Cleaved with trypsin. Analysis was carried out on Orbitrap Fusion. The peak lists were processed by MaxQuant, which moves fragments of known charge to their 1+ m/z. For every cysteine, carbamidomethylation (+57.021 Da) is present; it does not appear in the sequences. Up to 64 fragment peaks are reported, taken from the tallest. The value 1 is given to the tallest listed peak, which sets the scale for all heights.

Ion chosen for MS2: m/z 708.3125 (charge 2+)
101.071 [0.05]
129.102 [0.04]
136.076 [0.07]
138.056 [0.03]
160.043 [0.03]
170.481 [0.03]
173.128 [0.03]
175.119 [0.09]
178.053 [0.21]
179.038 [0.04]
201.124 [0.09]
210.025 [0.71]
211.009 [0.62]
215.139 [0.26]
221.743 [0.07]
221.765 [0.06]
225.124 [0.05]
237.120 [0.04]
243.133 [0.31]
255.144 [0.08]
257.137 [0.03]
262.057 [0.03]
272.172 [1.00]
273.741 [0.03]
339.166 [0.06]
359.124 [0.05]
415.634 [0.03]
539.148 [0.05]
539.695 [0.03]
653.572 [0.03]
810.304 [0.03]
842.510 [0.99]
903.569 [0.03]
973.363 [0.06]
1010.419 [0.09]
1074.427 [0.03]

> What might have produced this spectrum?
ELVTYM[Oxidation]M[Oxidation]EDPR [very high]

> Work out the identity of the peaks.
175.12 -> y1, 272.17 -> y2, 810.30 -> y6, 973.36 -> y7, 1074.43 -> y8, 243.13 -> b2, 255.14 -> y2-NH3, 1010.42 -> y8-CH4SO, 225.12 -> b2-H2O, 215.14 -> a2, 539.15 -> internal M[Oxidation]M[Oxidation]ED, 136.08 -> immonium Y